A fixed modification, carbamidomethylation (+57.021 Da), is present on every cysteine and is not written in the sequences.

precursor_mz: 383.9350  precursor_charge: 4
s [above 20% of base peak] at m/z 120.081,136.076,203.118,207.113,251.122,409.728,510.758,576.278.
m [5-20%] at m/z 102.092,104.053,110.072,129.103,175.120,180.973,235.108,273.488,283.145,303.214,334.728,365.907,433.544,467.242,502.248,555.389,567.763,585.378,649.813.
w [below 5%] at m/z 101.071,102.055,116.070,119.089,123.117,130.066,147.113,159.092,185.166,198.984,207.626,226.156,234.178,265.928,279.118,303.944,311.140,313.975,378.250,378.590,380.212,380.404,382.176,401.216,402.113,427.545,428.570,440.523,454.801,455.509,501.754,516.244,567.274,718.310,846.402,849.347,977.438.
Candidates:
1. AYFMSDTREEKR (99%)
Modified residues: none; Molecular formula: C65H101N19O22S; Theoretical neutral mass: 1531.7089 Da; Bond coverage: 7 of 11; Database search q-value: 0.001; Source protein: Secretogranin-1 (CHGB, P05060); Organism: Homo sapiens; Precursor neutral mass: 1531.711 Da; Residues the ladder does not order: A1-Y2, T7-E10
Peak identities: 102.055 = immonium E, 104.053 = immonium M, 120.081 = immonium F, 136.076 = immonium Y, 175.120 = y1, 207.113 = a2, 207.626 = y3-18(2+), 235.108 = b2, 251.122 = int. FM-28, 273.488 = y6(3+), 279.118 = int. FM, 283.145 = int. YF-28, 303.214 = y2, 311.140 = int. YF, 382.176 = b3, 401.216 = y6-17(2+), 409.728 = y6(2+), 433.544 = y10(3+), 467.242 = y7(2+), 501.754 = y8-18(2+), 502.248 = y8-17(2+), 510.758 = y8(2+), 516.244 = int. TREE, 567.274 = y9-18(2+), 567.763 = y9-17(2+), 576.278 = y9(2+), 649.813 = y10(2+)

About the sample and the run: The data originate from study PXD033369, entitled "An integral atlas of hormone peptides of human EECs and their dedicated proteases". The sample derives from Homo sapiens. Lysates: urea lysis, methanol/chloroform peptide extraction; supernatants acidified. Reduction/alkylation, Oasis HLB SPE. Nano-LC C18 (Poroshell 50 cm), 95 min gradient, Orbitrap Exploris 480 DDA, stepped HCD. Recorded for this sample: genotype: CPE knockout. The workflow contained no protease digestion step. Data were collected on Orbitrap Exploris 480.